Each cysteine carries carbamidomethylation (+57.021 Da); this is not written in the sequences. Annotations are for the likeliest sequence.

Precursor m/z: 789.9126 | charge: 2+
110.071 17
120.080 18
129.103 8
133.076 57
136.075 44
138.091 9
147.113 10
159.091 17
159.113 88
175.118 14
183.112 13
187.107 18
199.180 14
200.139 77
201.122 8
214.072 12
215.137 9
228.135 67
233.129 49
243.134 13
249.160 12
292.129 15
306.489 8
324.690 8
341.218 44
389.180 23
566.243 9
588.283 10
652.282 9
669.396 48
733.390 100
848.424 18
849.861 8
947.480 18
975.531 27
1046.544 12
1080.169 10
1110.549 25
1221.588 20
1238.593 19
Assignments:
129.103  y1-H2O
136.075  Y immonium
147.113  y1
200.139  a2
201.122  y2-NH3
228.135  b2
292.129  QY internal
341.218  b3
669.396  y7-CH4SO
733.390  y7
848.424  y8
947.480  y9
1046.544  y10-CH4SO
1110.549  y10
1221.588  y11-NH3
1238.593  y11
Assignment: NLIQYVDPM(ox)IGTAK (confidence 0.99)
Chemical formula: C70H115N17O22S; Calculated mass: 1577.8123 Da; Intensity explained: 53%; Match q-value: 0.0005; Observed mass: 1577.811 Da; Order not shown by the fragments: N1-L2, P8-A13

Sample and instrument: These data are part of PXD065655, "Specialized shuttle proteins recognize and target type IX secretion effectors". This sample is of Flavobacterium johnsoniae origin. The sample: strain: CJ1827 (streptomycin-resistant derivative of ATCC 17061); material: cell lysate; medium: Casitone Yeast Extract (CYE); extract: anti-GFP co-immunoprecipitation after DSSO cross-linking. Protein cleavage by trypsin. The instrument in this experiment was Q Exactive Plus. Processing: isotope clusters collapsed and converted to charge 1; other peaks left as measured.